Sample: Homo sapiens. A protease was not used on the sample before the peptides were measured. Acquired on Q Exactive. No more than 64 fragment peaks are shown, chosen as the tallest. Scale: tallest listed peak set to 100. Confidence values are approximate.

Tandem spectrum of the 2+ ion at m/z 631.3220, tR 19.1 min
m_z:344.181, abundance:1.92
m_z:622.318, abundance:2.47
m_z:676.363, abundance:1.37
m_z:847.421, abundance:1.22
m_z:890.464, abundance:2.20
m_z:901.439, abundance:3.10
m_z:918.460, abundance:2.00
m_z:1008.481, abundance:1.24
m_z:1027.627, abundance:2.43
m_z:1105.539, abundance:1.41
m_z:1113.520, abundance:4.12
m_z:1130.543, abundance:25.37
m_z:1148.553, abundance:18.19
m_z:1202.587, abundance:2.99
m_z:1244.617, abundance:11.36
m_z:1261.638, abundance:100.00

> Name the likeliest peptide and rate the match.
{"RPRHEGNAPDL": 0.99}

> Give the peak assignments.
344.181  y(3)
1008.481  y(9)
1105.539  y(10)
676.363  b(5)
847.421  b(7)
918.460  b(8)
1130.543  b(10)
901.439  b(8)-NH3
1113.520  b(10)-NH3
890.464  a(8)
622.318  p-H2O++
1261.638  p

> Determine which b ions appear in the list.
b5, b7, b8 and b10.